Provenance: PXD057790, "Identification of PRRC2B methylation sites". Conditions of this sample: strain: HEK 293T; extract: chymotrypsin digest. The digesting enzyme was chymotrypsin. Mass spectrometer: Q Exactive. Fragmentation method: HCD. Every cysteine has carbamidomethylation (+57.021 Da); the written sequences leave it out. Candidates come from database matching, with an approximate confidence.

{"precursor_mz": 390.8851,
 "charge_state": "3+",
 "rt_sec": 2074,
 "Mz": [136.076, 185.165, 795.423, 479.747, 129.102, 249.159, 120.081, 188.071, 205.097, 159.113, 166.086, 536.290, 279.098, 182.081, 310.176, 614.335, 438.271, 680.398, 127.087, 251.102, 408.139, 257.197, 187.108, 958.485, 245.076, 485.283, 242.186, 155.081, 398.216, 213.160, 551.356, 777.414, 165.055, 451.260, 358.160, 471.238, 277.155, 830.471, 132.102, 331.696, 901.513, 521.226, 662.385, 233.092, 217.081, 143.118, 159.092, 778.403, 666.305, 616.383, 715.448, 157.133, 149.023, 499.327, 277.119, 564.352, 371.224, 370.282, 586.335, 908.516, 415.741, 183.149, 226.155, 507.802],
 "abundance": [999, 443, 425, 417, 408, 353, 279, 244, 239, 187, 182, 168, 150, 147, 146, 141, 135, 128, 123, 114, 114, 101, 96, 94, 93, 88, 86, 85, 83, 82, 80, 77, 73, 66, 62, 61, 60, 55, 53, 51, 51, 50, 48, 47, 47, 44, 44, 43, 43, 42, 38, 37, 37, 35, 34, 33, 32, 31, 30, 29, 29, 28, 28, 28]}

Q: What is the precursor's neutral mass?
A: 1169.633 Da. Working: subtract the proton mass 1.00728 from the m/z, then multiply by 3.

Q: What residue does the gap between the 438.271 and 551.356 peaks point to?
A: For a gap of 113.085, the match is leucine or isoleucine (L/I), with residue mass 113.084.

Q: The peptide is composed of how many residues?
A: The peptide has 9 residues.

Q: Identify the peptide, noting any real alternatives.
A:
#1 VLYDEIKKY: 99%

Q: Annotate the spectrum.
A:
mz,ion
136.076,immonium Y
182.081,y1
185.165,a2
213.160,b2
217.081,DE-CO internal
242.186,IK internal
245.076,DE internal
249.159,LY-CO internal
251.102,YD-CO internal
257.197,KK internal
277.155,LY internal
279.098,YD internal
310.176,y2
331.696,y5-H2O++
358.160,DEI internal
370.282,IKK internal
398.216,y6++
408.139,YDE internal
438.271,y3
471.238,y7-NH3++
479.747,y7++
499.327,EIKK internal
521.226,LYDE internal
536.290,y8++
551.356,y4
662.385,y5-H2O
680.398,y5
777.414,y6-H2O
778.403,y6-NH3
795.423,y6
958.485,y7

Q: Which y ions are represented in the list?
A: y1, y2, y3, y4, y5, y6, y7 and y8.

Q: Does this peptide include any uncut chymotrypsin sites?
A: 2 left uncut: after L2 and Y3.

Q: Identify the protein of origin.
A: ADP/ATP translocase 1 (SLC25A4, P12235), residues 289 to 297; number of other genes with the same peptide: 1.

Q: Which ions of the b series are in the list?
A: b2.